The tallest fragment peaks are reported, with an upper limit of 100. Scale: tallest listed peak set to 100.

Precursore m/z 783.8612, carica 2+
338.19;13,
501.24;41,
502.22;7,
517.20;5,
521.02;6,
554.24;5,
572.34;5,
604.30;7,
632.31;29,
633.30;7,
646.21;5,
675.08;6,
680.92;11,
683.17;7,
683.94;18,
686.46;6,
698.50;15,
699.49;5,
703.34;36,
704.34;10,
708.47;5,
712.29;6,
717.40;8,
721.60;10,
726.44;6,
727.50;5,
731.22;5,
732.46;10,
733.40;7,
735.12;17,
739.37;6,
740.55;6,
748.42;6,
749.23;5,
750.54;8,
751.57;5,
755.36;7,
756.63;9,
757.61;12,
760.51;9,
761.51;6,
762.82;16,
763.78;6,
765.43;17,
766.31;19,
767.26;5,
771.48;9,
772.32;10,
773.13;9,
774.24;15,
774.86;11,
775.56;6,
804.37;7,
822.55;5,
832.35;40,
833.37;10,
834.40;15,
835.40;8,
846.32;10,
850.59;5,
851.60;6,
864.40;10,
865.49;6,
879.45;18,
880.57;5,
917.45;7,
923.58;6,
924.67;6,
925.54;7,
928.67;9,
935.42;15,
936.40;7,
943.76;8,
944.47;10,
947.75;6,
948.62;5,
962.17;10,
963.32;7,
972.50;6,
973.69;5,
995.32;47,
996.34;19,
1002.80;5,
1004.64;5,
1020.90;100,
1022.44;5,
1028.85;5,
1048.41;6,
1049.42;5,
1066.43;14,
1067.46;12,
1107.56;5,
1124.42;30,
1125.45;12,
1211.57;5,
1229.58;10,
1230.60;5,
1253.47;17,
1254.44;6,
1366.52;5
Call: LSLEEYEAMYYR
Confidence in the match: high
Formula: C71H103N15O23S; Calculated monoisotopic mass: 1565.7072 Da; Intensity explained: 44%; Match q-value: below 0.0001; Protein's organism: Magallana gigas; Residues whose order the peaks leave open: L1-S2, Y11-R12
Fragment assignments:
mz,ion
338.19,y2
501.24,y3
502.22,y3 isotope
554.24,b5-H2O
572.34,b5
632.31,y4
633.30,y4 isotope
683.94,y10^2
703.34,y5
704.34,y5 isotope
717.40,b6-H2O
774.86,prec-H2O^2
832.35,y6
833.37,y6 isotope
846.32,b7-H2O
864.40,b7
865.49,b7 isotope
917.45,b8-H2O
935.42,b8
936.40,b8 isotope
995.32,y7
996.34,y7 isotope
1048.41,b9-H2O
1066.43,b9
1067.46,b9 isotope
1124.42,y8
1125.45,y8 isotope
1211.57,b10-H2O
1229.58,b10
1230.60,b10 isotope
1253.47,y9
1254.44,y9 isotope
1366.52,y10

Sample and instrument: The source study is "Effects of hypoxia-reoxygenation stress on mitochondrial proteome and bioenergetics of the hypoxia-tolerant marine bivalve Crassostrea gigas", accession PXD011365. The sample was prepared from Magallana gigas. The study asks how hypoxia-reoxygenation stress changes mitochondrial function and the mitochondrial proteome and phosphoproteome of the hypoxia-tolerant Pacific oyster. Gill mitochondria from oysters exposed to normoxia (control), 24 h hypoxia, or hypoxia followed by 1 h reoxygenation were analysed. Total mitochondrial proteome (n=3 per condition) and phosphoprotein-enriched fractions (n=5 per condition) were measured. Recorded for this sample: material: gill mitochondria; extract: phosphoprotein-enriched mitochondrial proteins. Enzyme used for proteolysis: trypsin. Fragment m/z values are accurate only to about 0.5.